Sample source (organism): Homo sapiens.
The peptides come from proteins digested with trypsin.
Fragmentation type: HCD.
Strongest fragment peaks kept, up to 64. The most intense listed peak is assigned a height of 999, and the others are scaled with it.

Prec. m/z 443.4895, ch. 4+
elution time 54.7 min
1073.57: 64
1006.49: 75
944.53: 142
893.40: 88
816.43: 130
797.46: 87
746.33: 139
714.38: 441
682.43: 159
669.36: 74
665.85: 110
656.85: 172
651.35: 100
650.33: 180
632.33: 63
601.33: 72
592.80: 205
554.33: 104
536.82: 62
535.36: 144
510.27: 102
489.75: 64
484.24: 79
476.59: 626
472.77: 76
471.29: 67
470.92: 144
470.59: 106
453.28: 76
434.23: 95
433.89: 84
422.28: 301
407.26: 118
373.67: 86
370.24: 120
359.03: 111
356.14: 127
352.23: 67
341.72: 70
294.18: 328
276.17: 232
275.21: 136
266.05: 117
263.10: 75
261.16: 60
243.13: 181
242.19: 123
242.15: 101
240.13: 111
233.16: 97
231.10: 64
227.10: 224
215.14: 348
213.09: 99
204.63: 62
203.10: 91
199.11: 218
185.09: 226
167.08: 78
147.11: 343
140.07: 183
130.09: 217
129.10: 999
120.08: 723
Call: LQ[+0.9840]TPEEKFDFLFKK (0.75); alternatively LQTPEEKFDFLFKK isolated at M+1 (0.25)
From protein: Beta-taxilin (TXLNB, Q8N3L3) | Position in protein: 155-168
Ion assignments, taking the likeliest candidate: 120.08 immonium F, 129.10 y_1-H2O, 130.09 y_1-NH3, 147.11 y_1, 199.11 internal TP, 203.10 internal Q[+0.9840]T-CO, 213.09 internal Q[+0.9840]T-H2O, 215.14 a_2, 227.10 internal PE, 231.10 internal Q[+0.9840]T, 233.16 internal FL-CO, 243.13 b_2, 261.16 internal FL, 263.10 internal FD, 275.21 y_2, 276.17 internal KF, 341.72 y_5(2+), 356.14 internal PEE, 422.28 y_3, 472.77 y_7(2+), 476.59 y_11(3+), 484.24 internal PEEK, 510.27 y_12(3+), 535.36 y_4, 536.82 y_8(2+), 601.33 y_9(2+), 656.85 y_10-H2O(2+), 665.85 y_10(2+), 682.43 y_5, 714.38 y_11(2+), 746.33 internal PEEKFD, 797.46 y_6, 944.53 y_7